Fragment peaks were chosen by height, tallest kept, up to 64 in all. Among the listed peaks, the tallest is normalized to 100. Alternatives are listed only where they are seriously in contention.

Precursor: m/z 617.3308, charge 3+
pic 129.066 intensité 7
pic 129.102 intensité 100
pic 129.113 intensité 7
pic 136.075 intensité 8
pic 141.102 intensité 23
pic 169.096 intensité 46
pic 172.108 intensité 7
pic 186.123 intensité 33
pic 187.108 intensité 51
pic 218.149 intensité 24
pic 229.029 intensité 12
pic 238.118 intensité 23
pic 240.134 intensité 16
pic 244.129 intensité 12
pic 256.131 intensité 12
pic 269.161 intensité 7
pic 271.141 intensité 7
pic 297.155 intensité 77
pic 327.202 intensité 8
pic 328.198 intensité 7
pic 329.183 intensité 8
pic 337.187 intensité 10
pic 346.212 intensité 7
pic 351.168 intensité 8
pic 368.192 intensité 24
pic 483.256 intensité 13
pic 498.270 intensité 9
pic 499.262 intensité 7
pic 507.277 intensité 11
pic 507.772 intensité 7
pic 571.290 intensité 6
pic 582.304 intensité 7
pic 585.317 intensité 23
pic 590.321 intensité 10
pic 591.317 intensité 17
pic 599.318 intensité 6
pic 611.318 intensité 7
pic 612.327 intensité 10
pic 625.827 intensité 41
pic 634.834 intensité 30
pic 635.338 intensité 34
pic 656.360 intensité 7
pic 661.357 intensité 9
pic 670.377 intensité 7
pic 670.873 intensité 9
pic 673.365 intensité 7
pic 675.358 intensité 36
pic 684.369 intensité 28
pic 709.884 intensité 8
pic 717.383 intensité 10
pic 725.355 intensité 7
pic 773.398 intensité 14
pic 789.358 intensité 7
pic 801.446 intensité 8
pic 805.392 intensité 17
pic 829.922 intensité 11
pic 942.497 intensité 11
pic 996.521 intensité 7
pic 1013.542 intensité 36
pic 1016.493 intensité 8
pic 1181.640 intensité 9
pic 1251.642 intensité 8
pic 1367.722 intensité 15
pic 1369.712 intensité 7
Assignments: 297.155 (y3-18), 187.108 (y2), 169.096 (y2-18), 625.827 (b13-18^2), 1013.542 (b10), 675.358 (b14-18^2), 635.338 (b13^2 iso1), 634.834 (b13^2), 684.369 (b14^2), 368.192 (y4-18), 238.118 (int PAS-18), 591.317 (b12^2), 240.134 (int AAP), 1367.722 (b14), 483.256 (y5), 256.131 (int PAS), 244.129 (b2), 942.497 (b9), 507.277 (b10^2), 1181.640 (b12), 498.270 (b10-18^2), 1251.642 (b13-17), 328.198 (int KAQ), 996.521 (b10-17), 271.141 (int AQA)
Call: KDQTKAQAAAPASVPAQAP
Reliability: 90%
Other contenders: none found
Modifications: none
Chemical formula: C79H132N24O27
Share of listed intensity explained: 54%
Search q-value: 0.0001

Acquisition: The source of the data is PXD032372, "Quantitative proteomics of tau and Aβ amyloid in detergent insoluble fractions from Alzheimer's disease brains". Sample from Homo sapiens. Digestion was done with Lys-N. Run on Orbitrap Eclipse, fragmented with HCD.